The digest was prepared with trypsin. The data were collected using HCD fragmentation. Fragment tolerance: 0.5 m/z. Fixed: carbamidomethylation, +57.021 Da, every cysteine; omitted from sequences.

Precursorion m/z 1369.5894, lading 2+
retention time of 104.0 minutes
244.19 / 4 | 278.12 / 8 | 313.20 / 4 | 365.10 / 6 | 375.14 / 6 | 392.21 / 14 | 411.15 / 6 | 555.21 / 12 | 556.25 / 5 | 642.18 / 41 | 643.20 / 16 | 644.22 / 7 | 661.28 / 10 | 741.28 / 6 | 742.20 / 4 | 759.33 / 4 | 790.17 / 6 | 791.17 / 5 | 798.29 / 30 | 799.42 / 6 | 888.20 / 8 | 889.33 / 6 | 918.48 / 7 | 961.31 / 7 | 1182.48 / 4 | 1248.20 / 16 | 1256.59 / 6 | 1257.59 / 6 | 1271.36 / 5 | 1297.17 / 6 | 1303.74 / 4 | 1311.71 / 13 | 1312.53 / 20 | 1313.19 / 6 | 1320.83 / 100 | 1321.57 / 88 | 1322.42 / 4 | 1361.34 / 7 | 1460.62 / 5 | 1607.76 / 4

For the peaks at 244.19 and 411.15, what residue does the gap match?
The difference is 166.96, which corresponds to serine (S) with phosphorylation, residue mass 167.00.

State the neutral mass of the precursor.
The expression (m/z − 1.00728) × 2 evaluates to 2737.164 Da.

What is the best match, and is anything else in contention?
  KDS[Phospho]GQYEKDFLEADAYGVSYNMK (prob. 95%)

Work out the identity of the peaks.
b2	244.19
y2	278.12
b3-98	313.20
y3-17	375.14
y3	392.21
b3	411.15
y4	555.21
y4 iso1	556.25
y5	642.18
y5 iso1	643.20
b6-98	661.28
b6	759.33
b7-98	790.17
y7	798.29
y7 iso1	799.42
b7	888.20
b8-98	918.48
y8	961.31
b21-98^2	1182.48
y21^2	1248.20
y22-98^2	1256.59
precursor-98^2	1320.83
y13	1460.62
y14	1607.76

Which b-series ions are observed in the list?
b2, b3, b6 and b7.

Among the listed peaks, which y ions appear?
y2, y3, y4, y5, y7, y8, y13, y14 and y21.

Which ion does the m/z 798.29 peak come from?
m/z 798.29 corresponds to y7, i.e. the last 7 residues (GVSYNMK), charge 1+.